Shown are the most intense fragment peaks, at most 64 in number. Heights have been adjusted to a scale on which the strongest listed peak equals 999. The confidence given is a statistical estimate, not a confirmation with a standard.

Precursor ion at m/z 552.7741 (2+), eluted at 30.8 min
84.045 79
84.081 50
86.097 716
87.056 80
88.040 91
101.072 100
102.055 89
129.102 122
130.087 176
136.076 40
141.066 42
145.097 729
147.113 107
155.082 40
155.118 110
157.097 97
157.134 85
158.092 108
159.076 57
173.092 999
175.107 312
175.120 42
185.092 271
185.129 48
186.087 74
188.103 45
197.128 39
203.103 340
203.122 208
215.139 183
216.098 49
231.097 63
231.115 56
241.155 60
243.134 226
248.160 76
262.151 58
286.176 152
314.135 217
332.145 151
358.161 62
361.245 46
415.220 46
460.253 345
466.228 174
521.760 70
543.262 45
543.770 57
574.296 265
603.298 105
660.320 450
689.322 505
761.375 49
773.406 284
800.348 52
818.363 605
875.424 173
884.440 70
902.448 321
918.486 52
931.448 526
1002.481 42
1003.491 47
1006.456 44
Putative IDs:
1) TTELGPEETK: 0.99
PTMs: none
Molecular formula: C46H77N11O20
Monoisotopic mass: 1103.5346 Da
Error: -0.9 ppm
Explained intensity: 37%
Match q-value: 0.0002
Measured neutral mass: 1103.534 Da
Peak annotations: 84.045 = E-H2O immonium, 84.081 = K-NH3 immonium, 86.097 = L/I immonium, 102.055 = E immonium, 129.102 = y(1)-H2O, 130.087 = y(1)-NH3, 147.113 = y(1), 175.107 = a(2), 185.092 = b(2)-H2O, 203.103 = b(2), 248.160 = y(2), 314.135 = b(3)-H2O, 332.145 = b(3), 543.770 = precursor-H2O²⁺, 603.298 = y(5), 660.320 = y(6), 773.406 = y(7), 884.440 = y(8)-H2O, 902.448 = y(8), 1003.491 = y(9)

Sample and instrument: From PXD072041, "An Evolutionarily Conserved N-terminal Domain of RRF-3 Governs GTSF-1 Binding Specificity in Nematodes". The study covers Caenorhabditis briggsae and Pristionchus pacificus. Recorded for this sample: material: whole animals (gravid adults); genotype: wild type; treatment: IgG control (rabbit IgG); time: adult; extract: immunoprecipitation. Enzyme used for proteolysis: trypsin. Instrument: Q Exactive Plus; fragmentation: HCD.